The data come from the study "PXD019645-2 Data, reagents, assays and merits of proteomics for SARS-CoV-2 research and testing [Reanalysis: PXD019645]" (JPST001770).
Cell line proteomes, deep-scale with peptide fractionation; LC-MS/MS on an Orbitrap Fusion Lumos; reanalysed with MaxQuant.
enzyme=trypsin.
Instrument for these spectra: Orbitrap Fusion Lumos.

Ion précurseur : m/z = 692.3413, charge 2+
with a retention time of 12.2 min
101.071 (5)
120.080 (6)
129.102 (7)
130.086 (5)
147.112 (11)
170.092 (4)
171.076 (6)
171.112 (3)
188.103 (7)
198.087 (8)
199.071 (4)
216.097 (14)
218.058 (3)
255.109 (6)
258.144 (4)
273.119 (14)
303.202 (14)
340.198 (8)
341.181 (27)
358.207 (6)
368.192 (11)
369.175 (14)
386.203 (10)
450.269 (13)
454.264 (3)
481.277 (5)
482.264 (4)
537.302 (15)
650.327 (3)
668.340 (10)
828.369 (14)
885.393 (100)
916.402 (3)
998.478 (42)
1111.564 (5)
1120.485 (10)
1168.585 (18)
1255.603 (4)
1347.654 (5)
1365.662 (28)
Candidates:
  QSGLIGC[+57.0215]MSFGVK: 99%
Modified residues: carbamidomethylation on C7
Calculated mass: 1382.6686 Da
Error: -0.4 ppm
Precursor neutral mass: 1382.668 Da
Residues the ladder does not order: Q1-S2, G11-V12
Peak annotations:
ion	m/z
y1	147.112
y3	303.202
y4	450.269
y5	537.302
y6	668.340
y7	828.369
y8	885.393
y9	998.478
y10	1111.564
y11	1168.585
b2	216.097
b3	273.119
b4	386.203
y1-H2O	129.102
y1-NH3	130.086
y6-H2O	650.327
b2-H2O	198.087
b2-NH3	199.071
b3-H2O	255.109
b4-H2O	368.192
b4-NH3	369.175
b5-H2O	481.277
b5-NH3	482.264
b9-H2O	916.402
b11-H2O	1120.485
a1	101.071
a2	188.103
a4	358.207
int. GL	171.112
int. GC[+57.0215]	218.058
int. SGL	258.144
imm(F)	120.080